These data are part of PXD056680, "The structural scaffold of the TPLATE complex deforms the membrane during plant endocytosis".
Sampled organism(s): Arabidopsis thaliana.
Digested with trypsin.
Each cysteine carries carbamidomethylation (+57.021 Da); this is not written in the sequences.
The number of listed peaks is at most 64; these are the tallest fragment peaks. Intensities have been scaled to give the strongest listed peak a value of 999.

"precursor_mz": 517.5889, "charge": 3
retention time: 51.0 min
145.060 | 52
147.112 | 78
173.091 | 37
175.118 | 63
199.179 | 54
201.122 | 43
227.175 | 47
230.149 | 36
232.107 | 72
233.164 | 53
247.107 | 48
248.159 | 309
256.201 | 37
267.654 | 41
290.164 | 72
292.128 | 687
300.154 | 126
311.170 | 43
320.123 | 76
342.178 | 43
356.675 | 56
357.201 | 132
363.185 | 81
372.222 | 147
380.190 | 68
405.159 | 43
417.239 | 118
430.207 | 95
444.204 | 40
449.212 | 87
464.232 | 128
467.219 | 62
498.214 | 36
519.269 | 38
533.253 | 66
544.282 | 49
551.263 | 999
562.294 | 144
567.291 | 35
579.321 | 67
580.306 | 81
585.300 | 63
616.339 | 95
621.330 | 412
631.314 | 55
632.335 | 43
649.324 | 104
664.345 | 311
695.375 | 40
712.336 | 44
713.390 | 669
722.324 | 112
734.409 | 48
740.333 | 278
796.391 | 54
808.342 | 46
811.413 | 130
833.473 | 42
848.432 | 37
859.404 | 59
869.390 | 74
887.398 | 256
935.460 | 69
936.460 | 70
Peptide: ELHSLCFISTDTK
Probability: 99%
Elemental formula: C67H107N17O23S
Theoretical neutral mass: 1549.7446 Da
Bond coverage: 10 of 12
Order not shown by the fragments: E1-H3
Assignments: y1 = 147.112 | y2 = 248.159 | y3 = 363.185 | y4 = 464.232 | y5 = 551.263 | y6 = 664.345 | y7 = 811.413 | b3 = 380.190 | b4 = 467.219 | b5 = 580.306 | b6 = 740.333 | b7 = 887.398 | b7^2+ = 444.204 | y2-H2O = 230.149 | y3-H2O^2+ = 173.091 | y5-H2O = 533.253 | b4-H2O = 449.212 | b5-H2O = 562.294 | b6-H2O = 722.324 | b7-H2O = 869.390 | a6 = 712.336 | a7 = 859.404 | internal SL = 201.122 | internal STDT = 405.159